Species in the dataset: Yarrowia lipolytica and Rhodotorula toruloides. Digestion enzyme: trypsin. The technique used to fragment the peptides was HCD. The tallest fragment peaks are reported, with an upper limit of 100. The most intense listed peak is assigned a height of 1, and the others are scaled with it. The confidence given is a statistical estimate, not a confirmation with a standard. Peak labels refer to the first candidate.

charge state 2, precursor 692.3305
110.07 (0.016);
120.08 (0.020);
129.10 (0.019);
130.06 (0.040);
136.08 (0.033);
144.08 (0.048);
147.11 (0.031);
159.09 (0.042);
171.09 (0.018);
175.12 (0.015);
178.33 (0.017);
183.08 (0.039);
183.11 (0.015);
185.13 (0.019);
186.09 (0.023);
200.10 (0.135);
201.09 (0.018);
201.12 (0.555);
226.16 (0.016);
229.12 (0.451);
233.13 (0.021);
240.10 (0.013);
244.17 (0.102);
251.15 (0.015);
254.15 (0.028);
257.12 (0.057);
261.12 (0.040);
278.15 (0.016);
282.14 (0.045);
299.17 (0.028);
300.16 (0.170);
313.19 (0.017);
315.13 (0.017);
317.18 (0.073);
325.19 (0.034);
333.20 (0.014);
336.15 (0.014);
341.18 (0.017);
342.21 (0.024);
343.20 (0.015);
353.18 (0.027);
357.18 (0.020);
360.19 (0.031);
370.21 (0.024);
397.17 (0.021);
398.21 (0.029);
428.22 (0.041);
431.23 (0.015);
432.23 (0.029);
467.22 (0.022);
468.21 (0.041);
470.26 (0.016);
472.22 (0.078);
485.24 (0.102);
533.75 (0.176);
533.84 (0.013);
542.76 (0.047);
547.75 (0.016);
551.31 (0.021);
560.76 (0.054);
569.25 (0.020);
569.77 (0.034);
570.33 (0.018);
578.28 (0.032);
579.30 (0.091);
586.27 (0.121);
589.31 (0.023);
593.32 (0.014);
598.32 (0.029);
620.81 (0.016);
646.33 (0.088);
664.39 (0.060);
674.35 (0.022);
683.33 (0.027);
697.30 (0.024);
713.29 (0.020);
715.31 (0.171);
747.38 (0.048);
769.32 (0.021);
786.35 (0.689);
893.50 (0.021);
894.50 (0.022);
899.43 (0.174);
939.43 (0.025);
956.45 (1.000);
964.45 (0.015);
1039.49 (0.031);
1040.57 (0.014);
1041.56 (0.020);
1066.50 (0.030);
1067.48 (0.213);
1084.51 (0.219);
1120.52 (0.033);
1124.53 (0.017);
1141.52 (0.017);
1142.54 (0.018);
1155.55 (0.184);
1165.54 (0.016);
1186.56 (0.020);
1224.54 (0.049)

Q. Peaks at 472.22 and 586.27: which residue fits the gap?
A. The two peaks differ by 114.05; this matches asparagine (N), residue mass 114.04.

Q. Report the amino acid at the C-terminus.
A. K = lysine.

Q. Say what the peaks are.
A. 147.11 is y(1) | 244.17 is y(2) | 472.22 is y(3) | 586.27 is y(4) | 715.31 is y(5) | 786.35 is y(6) | 899.43 is y(7) | 956.45 is y(8) | 1084.51 is y(9) | 542.76 is y(9)++ | 1155.55 is y(10) | 229.12 is b(2) | 300.16 is b(3) | 428.22 is b(4) | 485.24 is b(5) | 598.32 is b(6) | 129.10 is y(1)-H2O | 226.16 is y(2)-H2O | 697.30 is y(5)-H2O | 769.32 is y(6)-NH3 | 939.43 is y(8)-NH3 | 1066.50 is y(9)-H2O | 1067.48 is y(9)-NH3 | 533.75 is y(9)-H2O++ | 569.77 is y(10)-NH3++ | 282.14 is b(3)-H2O | 467.22 is b(5)-H2O | 468.21 is b(5)-NH3 | 201.12 is a(2) | 683.33 is precursor-H2O++ | 183.08 is internal AE-H2O | 185.13 is internal LA | 186.09 is internal QG | 200.10 is internal AQ | 201.09 is internal AE | 257.12 is internal AQG | 299.17 is internal QGI | 313.19 is internal LAQ | 315.13 is internal AEN | 370.21 is internal LAQG

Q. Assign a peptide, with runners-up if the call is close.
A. {"DLAQGIAENC[Nethylmaleimide]PK": "high, 99%"}

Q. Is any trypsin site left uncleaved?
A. No, none.

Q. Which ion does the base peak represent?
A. The annotation at m/z 956.45 is y(8), which stands for the last 8 residues (GIAENCPK), charge 1+.